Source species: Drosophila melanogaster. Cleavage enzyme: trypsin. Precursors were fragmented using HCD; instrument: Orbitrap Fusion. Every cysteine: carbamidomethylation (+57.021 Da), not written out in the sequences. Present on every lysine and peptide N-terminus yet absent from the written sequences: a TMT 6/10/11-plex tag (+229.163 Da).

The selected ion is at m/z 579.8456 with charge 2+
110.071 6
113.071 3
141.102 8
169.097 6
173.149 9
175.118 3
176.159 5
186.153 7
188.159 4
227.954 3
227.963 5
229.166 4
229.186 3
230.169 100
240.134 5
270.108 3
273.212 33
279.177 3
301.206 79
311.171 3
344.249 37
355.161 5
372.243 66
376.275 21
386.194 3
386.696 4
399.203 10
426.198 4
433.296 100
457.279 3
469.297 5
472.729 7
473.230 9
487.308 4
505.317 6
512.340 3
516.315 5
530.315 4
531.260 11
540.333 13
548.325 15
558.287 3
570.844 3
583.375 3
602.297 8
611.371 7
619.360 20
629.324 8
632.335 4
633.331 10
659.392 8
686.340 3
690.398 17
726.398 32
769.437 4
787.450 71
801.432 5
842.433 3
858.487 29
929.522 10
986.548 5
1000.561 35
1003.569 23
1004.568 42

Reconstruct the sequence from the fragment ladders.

The precursor's neutral mass is 1157.677 Da, given m/z 579.8456 and charge 2+.

y ladder, read from the C-terminal end, beginning with water plus a proton (19.018):
y1 376.275: +357.257 = K(+229.16)
y2 433.296: +57.021 = G
y3 548.325: +115.029 = maybe D
y4 619.360: +71.035 = A
y5 690.398: +71.038 = A
y6 787.450: +97.052 = P
y7 858.487: +71.037 = A
How far from the last y ion to MH+? 300.20 = A with the terminal +229.16

For the b series, read from the N-terminus and start from a proton (1.007):
b1 301.206: +300.199 = A with the terminal +229.16
b2 372.243: +71.037 = A
b3 469.297: +97.054 = P
b4 540.333: +71.036 = A
b5 611.371: +71.038 = A
b6 726.398: +115.027 = maybe D
MH+ - H2O - last b ion: 414.28 = a gap that could be G + K(+229.16)

Putting the steps together: AAPAA<gap 115.027>GK. This is not a full sequence.

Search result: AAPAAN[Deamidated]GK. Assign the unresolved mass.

N[Deamidated] weighs 115.027, for the gap of 115.027.
Total: 1157.681 Da calculated, 1157.677 Da from the precursor.

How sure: almost certain
Annotated peaks: {"141.102": "int(AP-CO)", "169.097": "int(AP)", "230.169": "whole tag", "240.134": "int(APA)", "273.212": "a1", "301.206": "b1", "311.171": "int(APAA)", "344.249": "a2", "355.161": "int(PAAN[Deamidated])", "372.243": "b2", "376.275": "y1", "433.296": "y2", "469.297": "b3", "512.340": "a4", "530.315": "y3-H2O", "540.333": "b4", "548.325": "y3", "570.844": "precursor-H2O 2+", "583.375": "a5", "611.371": "b5", "619.360": "y4", "690.398": "y5", "726.398": "b6", "787.450": "y6", "858.487": "y7"}